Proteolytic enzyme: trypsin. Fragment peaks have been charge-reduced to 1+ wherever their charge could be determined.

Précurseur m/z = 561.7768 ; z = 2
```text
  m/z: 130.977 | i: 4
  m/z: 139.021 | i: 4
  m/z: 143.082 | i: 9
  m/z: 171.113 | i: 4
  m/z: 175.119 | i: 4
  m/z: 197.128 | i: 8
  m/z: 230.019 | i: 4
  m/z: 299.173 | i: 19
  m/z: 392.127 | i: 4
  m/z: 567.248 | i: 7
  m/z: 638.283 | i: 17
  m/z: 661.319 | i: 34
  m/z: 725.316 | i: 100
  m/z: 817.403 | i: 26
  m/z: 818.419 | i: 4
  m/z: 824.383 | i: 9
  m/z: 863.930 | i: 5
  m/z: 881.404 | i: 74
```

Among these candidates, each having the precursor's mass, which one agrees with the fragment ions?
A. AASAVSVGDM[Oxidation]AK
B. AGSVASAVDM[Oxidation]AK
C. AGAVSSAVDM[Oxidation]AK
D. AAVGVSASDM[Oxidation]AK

Answer: D
The counts of b and y ions that match are 1 for A, 0 for B, 2 for C and 7 for D.

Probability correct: 0.99
Identified fragments:
- b2, 143.082
- AV internal, 171.113
- b4, 299.173
- y5, 567.248
- y6, 638.283
- y7-CH4SO, 661.319
- y7, 725.316
- y9-CH4SO, 817.403
- y8, 824.383
- y9, 881.404